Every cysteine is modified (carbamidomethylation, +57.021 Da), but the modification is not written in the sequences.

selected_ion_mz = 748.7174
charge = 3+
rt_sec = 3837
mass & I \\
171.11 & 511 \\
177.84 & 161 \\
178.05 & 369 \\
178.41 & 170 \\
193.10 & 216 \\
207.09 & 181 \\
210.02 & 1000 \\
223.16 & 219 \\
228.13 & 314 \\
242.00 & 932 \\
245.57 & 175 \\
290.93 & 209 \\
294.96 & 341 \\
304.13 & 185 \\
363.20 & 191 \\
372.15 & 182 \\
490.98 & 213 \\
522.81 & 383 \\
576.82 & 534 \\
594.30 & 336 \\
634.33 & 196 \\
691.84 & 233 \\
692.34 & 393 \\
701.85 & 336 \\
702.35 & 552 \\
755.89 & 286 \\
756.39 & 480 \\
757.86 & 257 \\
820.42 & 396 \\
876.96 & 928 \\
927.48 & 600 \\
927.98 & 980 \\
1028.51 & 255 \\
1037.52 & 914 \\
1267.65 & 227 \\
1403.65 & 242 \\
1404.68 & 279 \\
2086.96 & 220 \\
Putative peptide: AVGYTLEKDDGVQQSGAPRPR
How sure: probable, 90%
Precursor mass error: +0.4 ppm; Bonds covered: 9 of 20; Precursor neutral mass: 2243.130 Da
Assignments: b2+ at 171.11; b3+ at 228.13; y11++ at 576.82; y12++ at 634.33; y13++ at 691.84; y14++ at 755.89; y14++ isotope at 756.39; y15++ at 820.42; y16++ at 876.96; y17++ at 927.48; y17++ isotope at 927.98; y19-H2O++ at 1028.51; y19++ at 1037.52; y12+ at 1267.65

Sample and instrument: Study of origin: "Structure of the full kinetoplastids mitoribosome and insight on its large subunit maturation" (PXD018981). Species in the dataset: Leishmania tarentolae and Trypanosoma cruzi cruzi. Peptides were generated by digestion with trypsin. Note that the instrument was Q Exactive.